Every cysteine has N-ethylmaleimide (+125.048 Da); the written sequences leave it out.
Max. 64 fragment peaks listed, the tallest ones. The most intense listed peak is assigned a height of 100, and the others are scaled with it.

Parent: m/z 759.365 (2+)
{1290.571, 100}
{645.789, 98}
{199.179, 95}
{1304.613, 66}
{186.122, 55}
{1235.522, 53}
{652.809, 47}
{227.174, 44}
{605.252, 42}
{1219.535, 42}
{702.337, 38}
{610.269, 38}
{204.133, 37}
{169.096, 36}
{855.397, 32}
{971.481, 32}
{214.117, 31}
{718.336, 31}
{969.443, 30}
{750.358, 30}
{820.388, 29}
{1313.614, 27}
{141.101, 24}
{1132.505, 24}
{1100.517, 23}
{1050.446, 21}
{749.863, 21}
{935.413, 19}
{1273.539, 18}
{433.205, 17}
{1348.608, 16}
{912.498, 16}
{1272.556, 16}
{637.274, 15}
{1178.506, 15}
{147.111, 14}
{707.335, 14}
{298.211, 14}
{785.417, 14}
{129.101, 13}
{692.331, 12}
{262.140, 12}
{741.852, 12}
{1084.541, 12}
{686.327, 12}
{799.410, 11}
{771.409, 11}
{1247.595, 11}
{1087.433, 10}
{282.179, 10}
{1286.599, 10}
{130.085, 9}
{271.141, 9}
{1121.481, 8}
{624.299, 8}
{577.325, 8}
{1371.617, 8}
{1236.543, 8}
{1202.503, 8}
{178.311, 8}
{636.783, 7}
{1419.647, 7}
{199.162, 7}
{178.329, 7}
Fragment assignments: {"129.101": "y(1)-H2O", "130.085": "y(1)-NH3", "147.111": "y(1)", "186.122": "a(2)", "214.117": "b(2)", "262.140": "y(2)", "271.141": "b(3)", "433.205": "VGFE internal", "577.325": "y(5)", "624.299": "y(11)²⁺", "652.809": "y(12)²⁺", "702.337": "y(13)²⁺", "750.358": "p-H2O²⁺", "785.417": "y(7)", "971.481": "y(9)", "1100.517": "y(10)", "1247.595": "y(11)", "1286.599": "y(12)-H2O", "1304.613": "y(12)", "1371.617": "b(13)"}
Top candidate: NVGFEGEHATTLDK (0.99)
Theoretical neutral mass: 1516.7158 Da; Share of listed intensity explained: 29%; Order not fixed by the main ion series: G6-E7, H8-A9, T10-L12

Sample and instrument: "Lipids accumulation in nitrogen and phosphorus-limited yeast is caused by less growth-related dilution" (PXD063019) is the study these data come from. Species in the dataset: Yarrowia lipolytica and Rhodotorula toruloides. Proteins were subjected to digestion with trypsin. Spectra were acquired by HCD fragmentation.